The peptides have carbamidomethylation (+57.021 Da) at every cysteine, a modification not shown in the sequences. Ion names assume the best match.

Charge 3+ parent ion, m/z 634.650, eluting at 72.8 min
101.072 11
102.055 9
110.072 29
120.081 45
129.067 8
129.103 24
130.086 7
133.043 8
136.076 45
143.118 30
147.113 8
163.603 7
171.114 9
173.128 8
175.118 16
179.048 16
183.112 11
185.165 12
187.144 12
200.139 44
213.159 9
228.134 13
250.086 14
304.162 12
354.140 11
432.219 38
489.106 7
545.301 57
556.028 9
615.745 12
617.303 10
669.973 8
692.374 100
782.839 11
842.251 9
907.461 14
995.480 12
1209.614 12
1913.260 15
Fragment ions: y(5)+ 692.374 | y(4)+ 545.301 | immonium F 120.081 | a(2)+ 200.139 | y(3)+ 432.219 | immonium H 110.072 | y(1)+ 175.118 | y(7)+ 907.461 | b(2)+ 228.134 | y(2)+ 304.162 | b(9)+ 995.480 | immonium Q 101.072 | internal-SEH 354.140 | immonium E 102.055
Matches:
#1 NLSEHLTEASQFLQER, probable
Backbone bonds with an ion: 7 of 15 | Neutral mass: 1900.928 Da | Order not shown by the fragments: N1-L2, S3-A9, S10-Q11

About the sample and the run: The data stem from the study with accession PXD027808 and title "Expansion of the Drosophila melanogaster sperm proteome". The analysed material came from Drosophila melanogaster. Experimental condition: strain: w1118; material: sperm from seminal vesicles; time: 7 days old; medium: cornmeal medium. Digestion protease: trypsin. Recorded on Q Exactive.